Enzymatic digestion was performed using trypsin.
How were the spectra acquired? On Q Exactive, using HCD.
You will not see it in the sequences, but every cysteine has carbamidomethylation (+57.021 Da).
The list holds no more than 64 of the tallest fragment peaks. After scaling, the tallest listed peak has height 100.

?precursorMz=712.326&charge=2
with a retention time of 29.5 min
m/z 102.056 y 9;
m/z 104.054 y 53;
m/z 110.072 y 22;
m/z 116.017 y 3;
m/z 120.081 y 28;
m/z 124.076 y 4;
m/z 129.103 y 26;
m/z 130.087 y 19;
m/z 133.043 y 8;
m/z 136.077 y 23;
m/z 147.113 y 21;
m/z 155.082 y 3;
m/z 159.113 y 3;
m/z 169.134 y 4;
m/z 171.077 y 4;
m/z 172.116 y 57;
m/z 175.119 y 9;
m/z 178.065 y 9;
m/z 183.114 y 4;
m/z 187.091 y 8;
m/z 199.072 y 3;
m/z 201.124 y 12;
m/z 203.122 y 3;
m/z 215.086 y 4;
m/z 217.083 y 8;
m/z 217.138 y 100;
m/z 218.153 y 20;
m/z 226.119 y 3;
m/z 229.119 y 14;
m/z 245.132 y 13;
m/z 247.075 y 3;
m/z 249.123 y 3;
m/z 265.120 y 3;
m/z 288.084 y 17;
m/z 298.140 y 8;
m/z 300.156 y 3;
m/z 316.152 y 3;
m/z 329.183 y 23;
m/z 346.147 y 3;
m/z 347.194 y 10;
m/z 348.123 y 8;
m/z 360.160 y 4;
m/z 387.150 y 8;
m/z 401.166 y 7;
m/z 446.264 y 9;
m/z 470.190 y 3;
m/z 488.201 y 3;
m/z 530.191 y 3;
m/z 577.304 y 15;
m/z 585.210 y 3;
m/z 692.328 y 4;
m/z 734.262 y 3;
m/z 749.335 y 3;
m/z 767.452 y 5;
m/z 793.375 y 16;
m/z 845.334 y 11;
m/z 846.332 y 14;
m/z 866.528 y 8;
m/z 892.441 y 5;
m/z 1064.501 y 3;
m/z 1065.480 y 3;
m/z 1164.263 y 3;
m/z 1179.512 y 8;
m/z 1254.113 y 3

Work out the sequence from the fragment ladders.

The precursor ion (m/z 712.326, charge 2+) has a neutral mass of 1422.637 Da.

y ions read from the C-terminal end; the starting point is water plus a proton (19.018):
y1 147.113: +128.095 = K
y2 218.153: +71.040 = A
y3 347.194: +129.041 = E
y4 446.264: +99.070 = V
y5 577.304: +131.040 = M
y6 692.328: +115.024 = D
y7 793.375: +101.047 = T
y8 892.441: +99.066 = V
y10 1064.501: +172.060 = a gap that could be D + G
y11 1179.512: +115.011 = D
Delta (MH+ - last y): 244.13 = a gap that could be F + P, or L/I + M

b-ion series, N-terminus onward, starting at 1.007 (a proton):
b2 245.132: +244.125 = a gap that could be F + P, or L/I + M
b3 360.160: +115.028 = D

Sequence with mass gaps: [244.125 Da]D[172.060 Da]VTDMVEAK.

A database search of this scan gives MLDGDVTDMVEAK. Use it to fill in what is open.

244.125 = ML (calculated 244.125)
172.060 = GD (calculated 172.048)
The whole peptide comes to 1422.637 Da, against 1422.637 measured.

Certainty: confident, 99%
Explained peaks: imm(E) (102.056), imm(M) (104.054), y1-H2O (129.103), y1-NH3 (130.087), y1 (147.113), internal TD-H2O (199.072), y2-NH3 (201.124), internal TD (217.083), a2 (217.138), y2 (218.153), internal LD (229.119), b2 (245.132), internal DM (247.075), internal DGD (288.084), internal DVT-H2O (298.140), internal VEA (300.156), internal DVT (316.152), y3-H2O (329.183), internal DMV (346.147), y3 (347.194), internal TDM (348.123), b3 (360.160), internal DGDV (387.150), internal LDGD (401.166), y4 (446.264), y5 (577.304), y6 (692.328), y7 (793.375), y8 (892.441), y10 (1064.501), y11 (1179.512)